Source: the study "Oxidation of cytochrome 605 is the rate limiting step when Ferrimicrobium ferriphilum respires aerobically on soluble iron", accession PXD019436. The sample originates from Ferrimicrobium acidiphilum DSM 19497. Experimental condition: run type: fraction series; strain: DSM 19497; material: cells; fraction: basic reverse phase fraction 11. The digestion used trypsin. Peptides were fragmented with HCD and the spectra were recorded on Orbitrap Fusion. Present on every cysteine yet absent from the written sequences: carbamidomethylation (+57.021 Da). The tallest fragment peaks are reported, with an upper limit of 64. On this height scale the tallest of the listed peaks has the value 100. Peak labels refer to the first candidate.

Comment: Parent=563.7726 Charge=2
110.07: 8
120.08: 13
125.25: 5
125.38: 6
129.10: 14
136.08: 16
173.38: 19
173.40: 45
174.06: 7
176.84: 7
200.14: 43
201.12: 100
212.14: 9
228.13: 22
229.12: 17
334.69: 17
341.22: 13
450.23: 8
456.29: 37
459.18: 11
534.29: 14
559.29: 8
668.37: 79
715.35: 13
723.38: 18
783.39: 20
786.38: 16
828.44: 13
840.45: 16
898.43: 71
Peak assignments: y4 = 456.29 | y6 +PD = 668.37 | y6^2 = 334.69 | y8 +DD = 898.43 | b2 +DI = 229.12 | b4 +DD = 459.18 | a2 = 201.12
First choice: DIDDPDAPIR
How sure: probable
Modifications: none
Calculated monoisotopic mass: 1125.5302 Da
Precursor mass error: +0.4 ppm
Cleavages seen: 3 of 9
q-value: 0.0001
Protein match: Homoserine dehydrogenase (hom, A0A0D8FWB7)
Protein's organism: Ferrimicrobium acidiphilum
Order taken from the database: D1-I2, P5-D6, A7-R10